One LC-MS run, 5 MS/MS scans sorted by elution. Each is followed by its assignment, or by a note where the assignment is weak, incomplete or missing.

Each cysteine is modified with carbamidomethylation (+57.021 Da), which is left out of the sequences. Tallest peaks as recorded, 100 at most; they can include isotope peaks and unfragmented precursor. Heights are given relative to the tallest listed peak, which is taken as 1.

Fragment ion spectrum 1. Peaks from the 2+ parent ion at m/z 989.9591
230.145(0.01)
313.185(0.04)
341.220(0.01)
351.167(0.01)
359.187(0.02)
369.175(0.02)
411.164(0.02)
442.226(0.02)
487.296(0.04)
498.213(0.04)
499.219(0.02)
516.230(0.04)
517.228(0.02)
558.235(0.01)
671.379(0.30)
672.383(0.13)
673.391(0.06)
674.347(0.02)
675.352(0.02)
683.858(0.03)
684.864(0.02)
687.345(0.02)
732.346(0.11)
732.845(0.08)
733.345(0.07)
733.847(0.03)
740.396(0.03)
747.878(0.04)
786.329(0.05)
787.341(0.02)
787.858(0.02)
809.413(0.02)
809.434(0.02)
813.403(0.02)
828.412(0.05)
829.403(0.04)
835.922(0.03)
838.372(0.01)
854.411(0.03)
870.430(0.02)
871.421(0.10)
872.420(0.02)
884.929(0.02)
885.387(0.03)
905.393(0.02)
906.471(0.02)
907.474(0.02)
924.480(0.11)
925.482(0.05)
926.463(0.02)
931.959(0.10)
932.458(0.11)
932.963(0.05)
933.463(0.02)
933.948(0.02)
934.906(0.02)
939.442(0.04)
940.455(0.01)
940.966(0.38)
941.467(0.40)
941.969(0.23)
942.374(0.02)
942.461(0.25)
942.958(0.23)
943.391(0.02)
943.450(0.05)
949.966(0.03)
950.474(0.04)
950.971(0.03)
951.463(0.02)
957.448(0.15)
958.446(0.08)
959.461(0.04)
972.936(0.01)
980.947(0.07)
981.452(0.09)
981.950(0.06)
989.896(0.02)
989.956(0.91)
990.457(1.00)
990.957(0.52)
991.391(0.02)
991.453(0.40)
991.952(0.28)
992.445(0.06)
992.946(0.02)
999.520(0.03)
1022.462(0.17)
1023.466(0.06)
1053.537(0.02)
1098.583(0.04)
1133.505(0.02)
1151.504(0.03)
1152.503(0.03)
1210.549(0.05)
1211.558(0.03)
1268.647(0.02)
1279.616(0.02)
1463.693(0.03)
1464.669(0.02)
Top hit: LGSEEPSKEPSS[Phospho]PSAQLR
P(correct): 0.98
Theoretical neutral mass: 1977.9045 Da | Bonds covered: 7 of 17
Peak labels: 487.296 (y4) | 671.379 (y6) | 838.372 (y7) | 1022.462 (y9) | 1151.504 (y10) | 1279.616 (y11) | 1463.693 (y13) | 732.346 (y13^2) | 516.230 (b5) | 828.412 (b8) | 957.448 (b9) | 740.396 (y7-98) | 924.480 (y9-98) | 1053.537 (y10-98) | 1133.505 (y10-18) | 1268.647 (y12-98) | 747.878 (y14-98^2) | 787.858 (y14-18^2) | 369.175 (b4-18) | 498.213 (b5-18) | 939.442 (b9-18) | 1210.549 (b12-98) | 230.145 (a3) | 940.966 (p-98^2) | 980.947 (p-18^2) | 989.956 (p^2) | 313.185 (internal PSK) | 442.226 (internal EPSK) | 499.219 (b5-18 isotope) | 672.383 (y6 isotope) | 673.391 (y6 2nd isotope) | 732.845 (y13^2 isotope) | 733.345 (y13^2 2nd isotope) | 733.847 (y13^2 3rd isotope) | 925.482 (y9-98 isotope) | 941.467 (p-98^2 isotope) | 941.969 (p-98^2 2nd isotope) | 958.446 (b9 isotope) | 981.452 (p-18^2 isotope) | 981.950 (p-18^2 2nd isotope) | 990.457 (p^2 isotope) | 990.957 (p^2 2nd isotope) | 991.453 (p^2 3rd isotope) | 1023.466 (y9 isotope) | 1152.503 (y10 isotope) | 1211.558 (b12-98 isotope)

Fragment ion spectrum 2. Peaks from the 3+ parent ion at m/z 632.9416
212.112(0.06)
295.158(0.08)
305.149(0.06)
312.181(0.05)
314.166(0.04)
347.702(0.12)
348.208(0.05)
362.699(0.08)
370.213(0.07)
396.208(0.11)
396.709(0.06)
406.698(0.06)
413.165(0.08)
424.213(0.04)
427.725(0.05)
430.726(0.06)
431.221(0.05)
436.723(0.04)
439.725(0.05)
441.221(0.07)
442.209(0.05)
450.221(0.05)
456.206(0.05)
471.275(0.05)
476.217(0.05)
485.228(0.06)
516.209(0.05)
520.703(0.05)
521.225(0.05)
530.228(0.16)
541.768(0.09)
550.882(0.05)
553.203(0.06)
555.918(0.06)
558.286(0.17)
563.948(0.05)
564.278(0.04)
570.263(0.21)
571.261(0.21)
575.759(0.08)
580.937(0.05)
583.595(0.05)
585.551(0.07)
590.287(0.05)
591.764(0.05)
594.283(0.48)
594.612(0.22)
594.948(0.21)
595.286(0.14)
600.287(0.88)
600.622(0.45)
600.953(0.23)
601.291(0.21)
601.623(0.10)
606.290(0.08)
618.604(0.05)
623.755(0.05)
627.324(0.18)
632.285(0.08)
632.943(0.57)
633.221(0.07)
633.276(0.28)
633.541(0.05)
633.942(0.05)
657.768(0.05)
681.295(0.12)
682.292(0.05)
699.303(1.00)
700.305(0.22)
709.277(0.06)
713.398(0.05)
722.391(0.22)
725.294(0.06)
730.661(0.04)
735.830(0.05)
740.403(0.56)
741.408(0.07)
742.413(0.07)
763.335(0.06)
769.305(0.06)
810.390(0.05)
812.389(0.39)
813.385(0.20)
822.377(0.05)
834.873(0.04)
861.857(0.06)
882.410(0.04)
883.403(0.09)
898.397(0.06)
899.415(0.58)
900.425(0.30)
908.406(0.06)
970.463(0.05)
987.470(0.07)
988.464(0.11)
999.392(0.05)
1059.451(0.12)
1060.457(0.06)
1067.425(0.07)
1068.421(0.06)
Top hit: RLSNS[Phospho]SLCSIEEEHR
P(correct): 0.50
Lower-ranked matches: RLSNSS[Phospho]LCSIEEEHR [0.35]; RLS[Phospho]NSSLCSIEEEHR [0.10]
Too few site-determining ions to place the modification firmly.
Peak labels for the leading candidate: 312.181 (y2) | 441.221 (y3) | 570.263 (y4) | 699.303 (y5) | 812.389 (y6) | 406.698 (y6^2) | 899.415 (y7) | 450.221 (y7^2) | 1059.451 (y8) | 530.228 (y8^2) | 471.275 (b4) | 725.294 (b6) | 861.857 (b14^2) | 212.112 (y3-18^2) | 681.295 (y5-18) | 882.410 (y7-17) | 521.225 (y8-18^2) | 627.324 (b6-98) | 314.166 (b6-98^2) | 740.403 (b7-98) | 987.470 (b9-98) | 1067.425 (b9-18) | 600.287 (p-98^3) | 632.943 (p^3) | 600.622 (p-98^3 isotope) | 600.953 (p-98^3 2nd isotope) | 601.291 (p-98^3 3rd isotope) | 633.276 (p^3 isotope) | 682.292 (y5-18 isotope) | 700.305 (y5 isotope) | 741.408 (b7-98 isotope) | 742.413 (b7-98 2nd isotope) | 813.385 (y6 isotope) | 900.425 (y7 isotope) | 1060.457 (y8 isotope) | 1068.421 (b9-18 isotope)

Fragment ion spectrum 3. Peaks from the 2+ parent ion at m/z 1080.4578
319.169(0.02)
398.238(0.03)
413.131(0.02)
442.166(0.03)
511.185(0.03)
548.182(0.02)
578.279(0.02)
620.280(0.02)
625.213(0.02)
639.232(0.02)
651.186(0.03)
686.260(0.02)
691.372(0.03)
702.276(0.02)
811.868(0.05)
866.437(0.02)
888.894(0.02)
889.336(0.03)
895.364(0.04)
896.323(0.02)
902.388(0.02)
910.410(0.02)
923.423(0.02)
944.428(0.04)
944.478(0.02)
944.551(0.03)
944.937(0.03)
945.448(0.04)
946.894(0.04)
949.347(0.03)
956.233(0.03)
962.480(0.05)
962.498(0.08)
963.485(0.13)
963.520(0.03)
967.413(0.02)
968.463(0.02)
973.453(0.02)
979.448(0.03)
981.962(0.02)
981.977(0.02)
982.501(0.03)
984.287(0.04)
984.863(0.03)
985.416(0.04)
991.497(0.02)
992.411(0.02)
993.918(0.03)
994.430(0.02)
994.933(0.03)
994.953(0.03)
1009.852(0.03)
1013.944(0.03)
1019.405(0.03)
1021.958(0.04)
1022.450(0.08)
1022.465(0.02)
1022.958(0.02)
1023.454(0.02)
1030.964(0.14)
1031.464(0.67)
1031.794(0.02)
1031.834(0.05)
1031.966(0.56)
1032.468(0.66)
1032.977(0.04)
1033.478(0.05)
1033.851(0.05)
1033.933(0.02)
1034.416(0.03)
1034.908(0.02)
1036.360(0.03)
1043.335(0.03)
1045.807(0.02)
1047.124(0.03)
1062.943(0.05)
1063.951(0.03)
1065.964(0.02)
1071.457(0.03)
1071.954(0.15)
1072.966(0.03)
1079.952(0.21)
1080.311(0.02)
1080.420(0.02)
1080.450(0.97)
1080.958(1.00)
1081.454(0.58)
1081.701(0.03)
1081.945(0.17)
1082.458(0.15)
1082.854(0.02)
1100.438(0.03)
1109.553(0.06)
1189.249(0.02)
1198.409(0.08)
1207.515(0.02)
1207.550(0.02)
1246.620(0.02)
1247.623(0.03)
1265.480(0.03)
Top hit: SSPST[Phospho]ENMHFPSSISSQTR
P(correct): 0.35
Lower-ranked matches: S[Phospho]SPSTENMHFPSSISSQTR [0.30]; SS[Phospho]PSTENMHFPSSISSQTR [0.10]; SSPS[Phospho]TENMHFPSSISSQTR [0.10]
Too few site-determining ions to place the modification firmly.
Peak labels for the leading candidate: 691.372 (y6) | 962.498 (y9) | 1109.553 (y10) | 1246.620 (y11) | 1198.409 (b10) | 944.478 (y9-18) | 1100.438 (b10-98) | 639.232 (b11-18^2) | 944.428 (b18-98^2) | 1031.464 (p-98^2) | 1071.457 (p-18^2) | 1071.954 (p-17^2) | 944.937 (b18-98^2 isotope) | 1031.966 (p-98^2 isotope) | 1032.468 (p-98^2 2nd isotope) | 1032.977 (p-98^2 3rd isotope) | 1247.623 (y11 isotope)

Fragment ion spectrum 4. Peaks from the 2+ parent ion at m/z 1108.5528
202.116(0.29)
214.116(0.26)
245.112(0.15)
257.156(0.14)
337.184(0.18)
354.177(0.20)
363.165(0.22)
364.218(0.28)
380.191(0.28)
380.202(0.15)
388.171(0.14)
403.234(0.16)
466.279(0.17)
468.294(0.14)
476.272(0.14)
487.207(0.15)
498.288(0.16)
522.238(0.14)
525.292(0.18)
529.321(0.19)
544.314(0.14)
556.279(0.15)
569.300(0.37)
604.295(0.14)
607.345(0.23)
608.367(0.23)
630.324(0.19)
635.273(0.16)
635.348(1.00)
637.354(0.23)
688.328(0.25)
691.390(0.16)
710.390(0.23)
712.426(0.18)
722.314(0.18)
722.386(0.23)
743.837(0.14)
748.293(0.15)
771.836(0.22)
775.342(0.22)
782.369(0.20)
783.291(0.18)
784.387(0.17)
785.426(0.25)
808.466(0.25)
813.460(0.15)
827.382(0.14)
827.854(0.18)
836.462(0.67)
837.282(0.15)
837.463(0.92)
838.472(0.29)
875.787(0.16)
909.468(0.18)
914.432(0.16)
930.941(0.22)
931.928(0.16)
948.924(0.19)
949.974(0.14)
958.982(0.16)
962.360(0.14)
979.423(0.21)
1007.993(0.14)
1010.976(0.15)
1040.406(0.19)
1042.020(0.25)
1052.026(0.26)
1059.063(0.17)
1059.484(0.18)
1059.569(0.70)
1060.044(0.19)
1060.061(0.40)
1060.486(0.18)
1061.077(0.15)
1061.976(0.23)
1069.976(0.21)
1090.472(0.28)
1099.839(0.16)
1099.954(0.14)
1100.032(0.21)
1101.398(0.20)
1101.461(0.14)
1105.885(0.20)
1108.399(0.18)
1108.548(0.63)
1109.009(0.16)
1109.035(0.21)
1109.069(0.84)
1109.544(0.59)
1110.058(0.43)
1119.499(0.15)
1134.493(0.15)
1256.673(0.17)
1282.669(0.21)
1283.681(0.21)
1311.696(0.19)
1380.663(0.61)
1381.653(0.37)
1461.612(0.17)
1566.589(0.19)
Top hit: TQKPNPAVPPPLSSS[Phospho]PLYSR
P(correct): 0.35
Lower-ranked matches: TQKPNPAVPPPLSS[Phospho]SPLYSR [0.30]; TQKPNPAVPPPLS[Phospho]SSPLYSR [0.20]
Too few site-determining ions to place the modification firmly.
Peak labels for the leading candidate: 635.348 (y5) | 1380.663 (y12) | 569.300 (b5) | 836.462 (b8) | 1282.669 (y12-98) | 691.390 (y13-98^2) | 782.369 (b15-18^2) | 202.116 (a2) | 808.466 (a8) | 1059.569 (p-98^2) | 1100.032 (p-17^2) | 1108.548 (p^2) | 380.191 (internal PNPA) | 1060.061 (p-98^2 isotope) | 1283.681 (y12-98 isotope)

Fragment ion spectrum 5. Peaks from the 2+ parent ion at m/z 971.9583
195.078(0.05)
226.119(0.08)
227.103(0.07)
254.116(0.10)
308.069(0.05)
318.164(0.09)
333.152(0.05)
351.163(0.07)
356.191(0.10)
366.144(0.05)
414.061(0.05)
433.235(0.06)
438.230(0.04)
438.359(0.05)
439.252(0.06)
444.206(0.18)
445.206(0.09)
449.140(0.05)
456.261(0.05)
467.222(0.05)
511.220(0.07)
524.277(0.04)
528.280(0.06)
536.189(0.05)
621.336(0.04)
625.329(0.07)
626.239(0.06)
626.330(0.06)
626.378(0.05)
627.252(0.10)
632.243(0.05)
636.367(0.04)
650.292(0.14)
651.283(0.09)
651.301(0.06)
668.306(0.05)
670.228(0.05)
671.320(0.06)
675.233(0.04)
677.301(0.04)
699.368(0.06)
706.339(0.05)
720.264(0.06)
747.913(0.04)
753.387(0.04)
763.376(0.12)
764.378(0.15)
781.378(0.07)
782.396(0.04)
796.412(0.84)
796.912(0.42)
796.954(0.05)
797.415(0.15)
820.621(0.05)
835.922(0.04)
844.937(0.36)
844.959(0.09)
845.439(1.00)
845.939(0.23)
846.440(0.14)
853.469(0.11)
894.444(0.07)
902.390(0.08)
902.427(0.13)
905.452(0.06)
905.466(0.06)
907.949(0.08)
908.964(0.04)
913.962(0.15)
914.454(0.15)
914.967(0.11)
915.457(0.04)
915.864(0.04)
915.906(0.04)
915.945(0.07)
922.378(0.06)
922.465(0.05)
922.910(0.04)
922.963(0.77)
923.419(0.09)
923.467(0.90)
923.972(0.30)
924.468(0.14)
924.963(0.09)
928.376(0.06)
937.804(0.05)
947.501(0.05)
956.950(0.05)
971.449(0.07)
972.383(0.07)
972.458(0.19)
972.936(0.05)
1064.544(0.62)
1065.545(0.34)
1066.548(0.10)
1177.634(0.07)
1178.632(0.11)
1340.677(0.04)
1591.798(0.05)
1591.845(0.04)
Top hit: S[Phospho]SPPPGYIPDELHQVAR
P(correct): 0.55
Lower-ranked matches: SS[Phospho]PPPGYIPDELHQVAR [0.45]
Too few site-determining ions to place the modification firmly.
Peak labels for the leading candidate: 1064.544 (y9) | 1177.634 (y10) | 1340.677 (y11) | 699.368 (y12^2) | 1591.845 (y14) | 796.412 (y14^2) | 844.937 (y15^2) | 449.140 (b4) | 456.261 (y4-17) | 254.116 (b3-98) | 351.163 (b4-98) | 668.306 (b7-98) | 781.378 (b8-98) | 835.922 (b16-98^2) | 922.963 (p-98^2) | 528.280 (internal PPGYI) | 625.329 (internal PPPGYI) | 796.912 (y14^2 isotope) | 797.415 (y14^2 2nd isotope) | 923.467 (p-98^2 isotope) | 923.972 (p-98^2 2nd isotope) | 924.468 (p-98^2 3rd isotope) | 1065.545 (y9 isotope) | 1066.548 (y9 2nd isotope)

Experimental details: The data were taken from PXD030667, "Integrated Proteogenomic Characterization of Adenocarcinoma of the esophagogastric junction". The specimen is from Homo sapiens. Proteogenomic study of adenocarcinoma of the esophagogastric junction (AEG), profiling the proteome and phosphoproteome of tumor tissues and paired normal adjacent tissues from 103 untreated patients. Tumor versus normal differences and proteomic subtypes of tumors were examined. The peptides result from digestion with trypsin. Data acquired on autoflex.